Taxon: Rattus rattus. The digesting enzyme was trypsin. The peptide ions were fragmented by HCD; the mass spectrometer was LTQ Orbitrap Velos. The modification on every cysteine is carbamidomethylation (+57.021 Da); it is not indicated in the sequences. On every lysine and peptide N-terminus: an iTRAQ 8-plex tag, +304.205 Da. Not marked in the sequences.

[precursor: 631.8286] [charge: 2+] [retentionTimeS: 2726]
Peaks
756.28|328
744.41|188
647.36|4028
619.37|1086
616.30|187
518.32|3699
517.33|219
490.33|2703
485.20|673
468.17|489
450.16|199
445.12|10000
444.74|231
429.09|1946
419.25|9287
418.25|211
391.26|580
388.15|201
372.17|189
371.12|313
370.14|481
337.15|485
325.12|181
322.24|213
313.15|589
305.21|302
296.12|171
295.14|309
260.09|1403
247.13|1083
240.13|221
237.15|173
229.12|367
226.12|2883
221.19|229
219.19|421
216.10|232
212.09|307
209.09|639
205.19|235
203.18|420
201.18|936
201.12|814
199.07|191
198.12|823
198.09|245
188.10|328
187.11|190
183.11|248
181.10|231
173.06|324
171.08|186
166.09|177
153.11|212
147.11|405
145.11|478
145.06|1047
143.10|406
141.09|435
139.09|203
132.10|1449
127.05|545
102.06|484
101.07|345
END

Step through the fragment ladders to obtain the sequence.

Precursor m/z 631.8286, charge 2+, neutral mass 1261.643 Da.

Stepping through the y ions from the C-terminus, beginning from water plus a proton (19.018):
y1 132.10: +113.08 = L/I
y2 247.13: +115.03 = D
y? 616.30: +369.17 = residues left unassigned
Going from the last y ion to the whole peptide (MH+): 646.35 = residues left unassigned

With a proton (1.007) as the starting point, the b ladder from the N-terminus reads:
b1 419.25: +418.24 = N with the terminal +304.21
b2 518.32: +99.07 = V
b3 647.36: +129.04 = E
b4 744.41: +97.05 = P

Across the two ladders, b 744.41 to the complement of y 247.13: 272.12 = residues left unassigned

Together the steps give NVEP{272.12}DL, with each open stretch written as its mass. L stands for leucine or isoleucine, which have the same mass.

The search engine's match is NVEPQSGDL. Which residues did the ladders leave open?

Gap 272.12 -> QSG (272.112)
Whole peptide: calculated 1261.646 Da, measured 1261.643.

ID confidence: 99%
Assignments: imm. Q (101.07) | imm. E (102.06) | internal SG-H2O (127.05) | y1+ (132.10) | internal SG (145.06) | internal GD (173.06) | internal QS-CO (188.10) | internal QS-H2O (198.09) | internal PQ-CO (198.12) | internal QS (216.10) | internal PQ (226.12) | y2-H2O+ (229.12) | y2+ (247.13) | internal SGD (260.09) | internal PQS-H2O (295.14) | cleaved tag (305.21) | internal PQS (313.15) | internal QSGD (388.15) | a1+ (391.26) | b1+ (419.25) | internal PQSGD (485.20) | a2+ (490.33) | b2+ (518.32) | y6+ (616.30) | a3+ (619.37) | b3+ (647.36) | b4+ (744.41)